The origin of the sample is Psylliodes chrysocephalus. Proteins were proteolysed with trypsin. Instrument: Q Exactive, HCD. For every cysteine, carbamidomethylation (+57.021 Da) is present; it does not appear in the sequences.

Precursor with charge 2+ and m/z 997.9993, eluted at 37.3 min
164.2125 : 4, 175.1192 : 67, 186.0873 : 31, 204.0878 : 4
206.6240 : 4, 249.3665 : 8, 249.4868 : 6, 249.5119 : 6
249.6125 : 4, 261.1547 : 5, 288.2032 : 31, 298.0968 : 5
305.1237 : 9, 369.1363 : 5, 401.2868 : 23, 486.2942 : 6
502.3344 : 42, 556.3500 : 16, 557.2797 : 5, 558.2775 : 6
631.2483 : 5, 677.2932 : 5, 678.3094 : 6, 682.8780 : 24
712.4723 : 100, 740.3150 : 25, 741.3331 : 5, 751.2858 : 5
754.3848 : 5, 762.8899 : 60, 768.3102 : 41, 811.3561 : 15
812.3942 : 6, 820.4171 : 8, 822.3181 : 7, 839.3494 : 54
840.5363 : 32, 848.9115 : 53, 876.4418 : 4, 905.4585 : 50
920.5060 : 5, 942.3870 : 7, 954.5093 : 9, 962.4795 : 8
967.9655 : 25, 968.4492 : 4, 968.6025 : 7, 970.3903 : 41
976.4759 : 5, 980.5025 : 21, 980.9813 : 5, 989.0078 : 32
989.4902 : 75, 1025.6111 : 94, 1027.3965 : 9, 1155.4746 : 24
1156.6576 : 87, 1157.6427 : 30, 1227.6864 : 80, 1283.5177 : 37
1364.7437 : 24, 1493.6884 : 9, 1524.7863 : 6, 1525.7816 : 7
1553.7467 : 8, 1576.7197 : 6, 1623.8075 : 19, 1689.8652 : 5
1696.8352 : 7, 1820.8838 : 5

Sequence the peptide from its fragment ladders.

With a charge of 2+, the precursor at m/z 997.9993 amounts to 1993.984 Da as a neutral molecule.

y series | from C-terminus | start H2O + H+ (19.018):
y1 175.1192: +156.1014 = R
y2 288.2032: +113.0840 = L/I
y3 401.2868: +113.0836 = L/I
y4 502.3344: +101.0476 = T
y6 712.4723: +210.1379 = a gap that could be L/I + P
y7 840.5363: +128.0640 = Q
y8 968.6025: +128.0662 = Q
y9 1025.6111: +57.0086 = G
y10 1156.6576: +131.0465 = M
y11 1227.6864: +71.0288 = A
y12 1364.7437: +137.0573 = H
y13 1524.7863: +160.0426 = C(+57.02)
y15 1696.8352: +172.0489 = a gap that could be D + G
The last y ion falls 298.16 short of MH+, which corresponds to an unread stretch

Beginning at a proton (1.007), read the b ions from the N-terminus:
b2 186.0873: +185.0800 = a gap that could be A + N, or G + Q
b? 631.2483: +445.1610 = an unread stretch
b? 768.3102: +137.0619 = H
b? 839.3494: +71.0392 = A
b? 970.3903: +131.0409 = M
b? 1027.3965: +57.0062 = G
b? 1155.4746: +128.0781 = Q
b? 1283.5177: +128.0431 = Q
b? 1820.8838: +537.3661 = an unread stretch
Step from the last b ion to MH+ less water: 156.10 = R

From b 186.0873, y 1696.8352 and the neutral mass: 113.08 = L/I

The steps fix {185.0800}L{172.0489}CHAMGQQ{210.1379}TLLR, where a mass stands for residues that they leave open. Each L may be isoleucine.

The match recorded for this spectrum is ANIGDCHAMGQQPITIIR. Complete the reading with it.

AN weighs 185.080, for the gap of 185.0800.
GD weighs 172.048, for the gap of 172.0489.
PI weighs 210.137, for the gap of 210.1379.
Total: 1993.983 Da calculated, 1993.984 Da from the precursor.

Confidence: 0.99
Marked peaks: y1 175.1192, b2 186.0873, y2 288.2032, int(CH) 298.0968, int(CHA) 369.1363, y3 401.2868, y4 502.3344, b6 631.2483, y12++ 682.8780, y6 712.4723, a7 740.3150, b7-NH3 751.2858, y13-NH3++ 754.3848, y13++ 762.8899, b7 768.3102, a8 811.3561, y14++ 820.4171, b8-NH3 822.3181, b8 839.3494, y7 840.5363, y15++ 848.9115, y16++ 905.4585, a9 942.3870, y17++ 962.4795, y8 968.6025, b9 970.3903, precursor-H2O++ 989.0078, precursor-NH3++ 989.4902, y9 1025.6111, b10 1027.3965, b11 1155.4746, y10 1156.6576, y11 1227.6864, b12 1283.5177, y12 1364.7437, y13 1524.7863, y13 isotope 1525.7816, b15-H2O 1576.7197, y15 1696.8352, b17 1820.8838